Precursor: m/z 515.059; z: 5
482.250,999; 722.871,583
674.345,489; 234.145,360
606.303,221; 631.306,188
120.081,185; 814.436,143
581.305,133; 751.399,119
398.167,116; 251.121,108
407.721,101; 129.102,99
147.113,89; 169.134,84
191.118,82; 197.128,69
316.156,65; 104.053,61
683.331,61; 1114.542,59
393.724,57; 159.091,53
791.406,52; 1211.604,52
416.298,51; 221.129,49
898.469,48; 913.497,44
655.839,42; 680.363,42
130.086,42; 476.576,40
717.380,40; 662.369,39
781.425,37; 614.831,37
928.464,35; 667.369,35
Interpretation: AFWDVHRPVPGCVNTTEMDIRK
Match probability: 0.60
Also possible: nothing close
Peak identities: 104.053 Imm-M; 120.081 Imm-F; 129.102 y1-H2O; 130.086 y1-NH3; 147.113 y1; 159.091 Imm-W; 191.118 a2; 416.298 y3; 662.369 y5; 683.331 b12^2+; 791.406 y6

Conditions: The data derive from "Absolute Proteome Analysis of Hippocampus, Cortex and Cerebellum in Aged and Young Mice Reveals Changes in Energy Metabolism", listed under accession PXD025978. Organism(s): Mus musculus. Sample details: strain: C57BL/10J; extract: SDS lysate, MED FASP LysC and trypsin digest. The proteins had been digested by trypsin. The peptide ions were fragmented by HCD; the mass spectrometer was Q Exactive HF.